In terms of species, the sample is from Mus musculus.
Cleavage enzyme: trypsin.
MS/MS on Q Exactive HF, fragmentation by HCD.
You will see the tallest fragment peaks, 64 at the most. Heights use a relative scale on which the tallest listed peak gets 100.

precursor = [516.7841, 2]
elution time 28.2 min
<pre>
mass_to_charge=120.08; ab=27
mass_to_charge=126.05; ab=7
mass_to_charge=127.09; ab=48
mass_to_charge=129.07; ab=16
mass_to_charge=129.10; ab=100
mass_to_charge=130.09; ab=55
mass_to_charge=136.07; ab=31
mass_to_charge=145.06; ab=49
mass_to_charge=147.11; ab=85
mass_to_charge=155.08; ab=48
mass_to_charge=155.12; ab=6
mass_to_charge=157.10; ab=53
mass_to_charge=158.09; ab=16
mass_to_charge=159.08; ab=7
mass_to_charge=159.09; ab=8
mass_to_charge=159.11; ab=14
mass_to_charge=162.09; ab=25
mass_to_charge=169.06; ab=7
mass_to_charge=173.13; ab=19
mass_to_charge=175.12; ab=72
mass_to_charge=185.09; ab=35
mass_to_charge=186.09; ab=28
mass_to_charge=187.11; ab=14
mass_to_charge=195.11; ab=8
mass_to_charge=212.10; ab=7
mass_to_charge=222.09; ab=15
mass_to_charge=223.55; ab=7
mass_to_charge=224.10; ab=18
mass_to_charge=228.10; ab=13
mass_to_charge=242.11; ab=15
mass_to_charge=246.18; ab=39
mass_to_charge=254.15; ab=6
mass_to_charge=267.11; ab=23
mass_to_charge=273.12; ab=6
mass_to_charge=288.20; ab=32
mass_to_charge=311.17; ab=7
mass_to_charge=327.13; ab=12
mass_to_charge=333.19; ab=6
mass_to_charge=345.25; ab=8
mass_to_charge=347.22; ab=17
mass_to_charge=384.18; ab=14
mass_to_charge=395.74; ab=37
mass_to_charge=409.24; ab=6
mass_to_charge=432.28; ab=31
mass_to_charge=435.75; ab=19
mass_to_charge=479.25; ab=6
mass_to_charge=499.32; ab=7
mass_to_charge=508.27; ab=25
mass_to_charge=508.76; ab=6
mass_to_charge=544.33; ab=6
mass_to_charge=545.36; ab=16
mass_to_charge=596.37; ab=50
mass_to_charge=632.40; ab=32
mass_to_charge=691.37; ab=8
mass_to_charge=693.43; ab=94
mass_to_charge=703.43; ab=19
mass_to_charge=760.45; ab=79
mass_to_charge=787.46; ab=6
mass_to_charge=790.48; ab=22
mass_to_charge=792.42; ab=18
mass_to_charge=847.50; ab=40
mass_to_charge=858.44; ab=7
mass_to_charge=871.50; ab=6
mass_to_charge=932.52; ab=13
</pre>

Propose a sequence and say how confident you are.
SGQGASLSVVK - 99%

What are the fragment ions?
129.10 [y1-H2O], 147.11 [y1], 760.45 [y8], 130.09 [y1-NH3], 145.06 [b2], 246.18 [y2], 432.28 [y4], 508.27 [precursor-NH3++], 435.75 [y9-H2O++], 703.43 [y7], 545.36 [y5], 345.25 [y3], 273.12 [b3], 871.50 [y9-NH3]
Further peaks fit a co-eluting peptide: SPGPPPPVGVK, charge 2, m/z 516.30; its peaks: 185.09 [b2], 242.11 [b3], 499.32 [y5], 596.37 [y6], 693.43 [y7], 790.48 [y8], 847.50 [y9]